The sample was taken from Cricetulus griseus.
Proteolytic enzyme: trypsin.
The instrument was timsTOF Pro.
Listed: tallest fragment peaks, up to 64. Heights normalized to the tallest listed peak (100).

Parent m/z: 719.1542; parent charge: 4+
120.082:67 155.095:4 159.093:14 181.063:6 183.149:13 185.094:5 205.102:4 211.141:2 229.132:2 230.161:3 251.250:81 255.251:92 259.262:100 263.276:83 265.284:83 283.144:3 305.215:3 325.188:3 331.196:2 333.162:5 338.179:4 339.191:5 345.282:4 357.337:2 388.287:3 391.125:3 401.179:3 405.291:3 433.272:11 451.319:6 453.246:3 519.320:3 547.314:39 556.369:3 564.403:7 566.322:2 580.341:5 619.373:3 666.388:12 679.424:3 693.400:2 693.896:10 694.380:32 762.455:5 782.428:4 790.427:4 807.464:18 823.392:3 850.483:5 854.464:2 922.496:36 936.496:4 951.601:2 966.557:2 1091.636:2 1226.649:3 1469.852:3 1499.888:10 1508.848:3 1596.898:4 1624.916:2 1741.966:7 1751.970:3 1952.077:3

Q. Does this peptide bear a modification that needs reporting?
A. Modified: yes (a TMTpro tag on the N-terminus, carbamidomethylation on C11, a TMTpro tag on K13 and a TMTpro tag on K16).

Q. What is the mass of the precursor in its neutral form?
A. In daltons, 2872.588, from (m/z − 1.00728) × 4.

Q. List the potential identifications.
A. [+304.2071]-QNFIDPLQNLC[+57.0215]DK[+304.2071]DLK[+304.2071] - 0.99

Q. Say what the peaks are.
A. {"451.319": "y1", "564.403": "y2", "679.424": "y3", "556.369": "y4²⁺", "693.896": "y6²⁺", "1499.888": "y7", "1741.966": "y9", "433.272": "b1", "547.314": "b2", "694.380": "b3", "807.464": "b4", "922.496": "b5", "1596.898": "y8-NH3", "519.320": "a2", "666.388": "a3", "453.246": "int. PLQN", "823.392": "int. C[+57.0215]DK[+304.2071]D", "120.082": "imm F", "305.215": "cleaved tag"}

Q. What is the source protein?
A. Endophilin-A2 (Sh3gl1, A0A061I2T1), residues 137 to 152 (not unique: other genes encoding it, 1).

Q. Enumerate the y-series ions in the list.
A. y1, y2, y3, y4, y6, y7 and y9.